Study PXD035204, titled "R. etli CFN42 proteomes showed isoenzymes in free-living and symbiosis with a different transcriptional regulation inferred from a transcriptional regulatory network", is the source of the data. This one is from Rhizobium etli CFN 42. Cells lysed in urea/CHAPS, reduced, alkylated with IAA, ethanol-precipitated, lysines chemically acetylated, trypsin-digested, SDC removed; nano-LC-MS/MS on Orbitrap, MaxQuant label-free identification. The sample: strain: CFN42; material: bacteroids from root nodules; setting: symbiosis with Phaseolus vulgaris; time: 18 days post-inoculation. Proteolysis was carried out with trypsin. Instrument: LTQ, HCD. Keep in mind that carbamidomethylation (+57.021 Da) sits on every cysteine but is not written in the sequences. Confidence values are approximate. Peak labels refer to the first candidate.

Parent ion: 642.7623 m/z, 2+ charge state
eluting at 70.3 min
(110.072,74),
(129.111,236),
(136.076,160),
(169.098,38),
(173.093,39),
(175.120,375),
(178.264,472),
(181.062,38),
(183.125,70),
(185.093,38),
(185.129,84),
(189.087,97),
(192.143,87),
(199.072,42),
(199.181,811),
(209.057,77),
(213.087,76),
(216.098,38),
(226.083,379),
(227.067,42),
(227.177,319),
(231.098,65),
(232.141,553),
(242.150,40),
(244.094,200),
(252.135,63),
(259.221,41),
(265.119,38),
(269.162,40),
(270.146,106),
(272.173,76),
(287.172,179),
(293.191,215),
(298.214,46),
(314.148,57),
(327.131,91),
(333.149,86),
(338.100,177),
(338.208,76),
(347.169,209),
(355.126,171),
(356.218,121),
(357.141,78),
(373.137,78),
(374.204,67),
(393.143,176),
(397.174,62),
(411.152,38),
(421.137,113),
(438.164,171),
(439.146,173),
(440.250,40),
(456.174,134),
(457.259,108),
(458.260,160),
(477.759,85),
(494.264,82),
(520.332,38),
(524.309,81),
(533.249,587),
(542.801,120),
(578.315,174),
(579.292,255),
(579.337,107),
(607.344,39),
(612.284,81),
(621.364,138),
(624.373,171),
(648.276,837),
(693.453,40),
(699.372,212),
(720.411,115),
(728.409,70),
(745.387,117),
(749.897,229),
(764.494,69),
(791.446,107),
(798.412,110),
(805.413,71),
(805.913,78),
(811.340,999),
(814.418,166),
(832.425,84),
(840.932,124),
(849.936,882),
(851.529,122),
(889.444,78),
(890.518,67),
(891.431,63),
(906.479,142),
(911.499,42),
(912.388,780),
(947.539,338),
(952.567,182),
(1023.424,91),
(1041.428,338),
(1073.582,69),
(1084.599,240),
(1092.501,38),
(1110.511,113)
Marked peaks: 175.120 (y1+); 232.141 (y2+); 347.169 (y3+); 533.249 (y4+); 648.276 (y5+); 811.340 (y6+); 912.388 (y7+); 1041.428 (y8+); 244.094 (b2+); 373.137 (b3+); 1023.424 (y8-H2O+); 226.083 (b2-H2O+); 227.067 (b2-NH3+); 355.126 (b3-H2O+); 456.174 (b4-H2O+); 216.098 (a2+); 136.076 (imm. Y)
First choice: ENETYDWDGR (prob. 0.99)
PTMs: none | Elemental formula: C54H73N15O22 | Precursor error: +3.6 ppm | Explained intensity: 36% | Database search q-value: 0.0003 | Precursor neutral mass: 1283.510 Da | Residues whose order the peaks leave open: E1-N2